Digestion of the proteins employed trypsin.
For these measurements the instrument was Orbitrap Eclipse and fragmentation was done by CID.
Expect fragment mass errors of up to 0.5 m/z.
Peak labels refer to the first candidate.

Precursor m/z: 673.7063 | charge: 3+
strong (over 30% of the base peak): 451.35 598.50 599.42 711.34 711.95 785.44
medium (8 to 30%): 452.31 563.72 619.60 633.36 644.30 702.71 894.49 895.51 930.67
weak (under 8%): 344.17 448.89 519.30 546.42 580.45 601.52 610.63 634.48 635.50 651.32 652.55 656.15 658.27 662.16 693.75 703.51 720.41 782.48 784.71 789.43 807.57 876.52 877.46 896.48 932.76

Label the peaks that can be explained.
  451.35 y1+
  598.50 y2+
  782.48 y4+
  563.72 y7++
  519.30 b2+
  633.36 b3+
  720.41 b4+
  807.57 b5+
  894.49 b6+
  619.60 b9++
  711.34 b11++
  580.45 y2-H2O+
  789.43 b5-H2O+
  876.52 b6-H2O+
  452.31 y1+ M+1
  599.42 y2+ M+1
  634.48 b3+ M+1

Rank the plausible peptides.
(+304.21)-DVNSSSPVM(+15.99)LAFK(+304.21)
Probability: 0.99

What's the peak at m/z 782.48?
Assignment for m/z 782.48: y4+, i.e. the last 4 residues (LAFK), charge 1+.

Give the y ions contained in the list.
y1, y2, y4 and y7.

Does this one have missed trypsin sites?
Zero missed sites.

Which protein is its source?
Translin-associated protein X (TSNAX, Q99598), residues 28 to 40.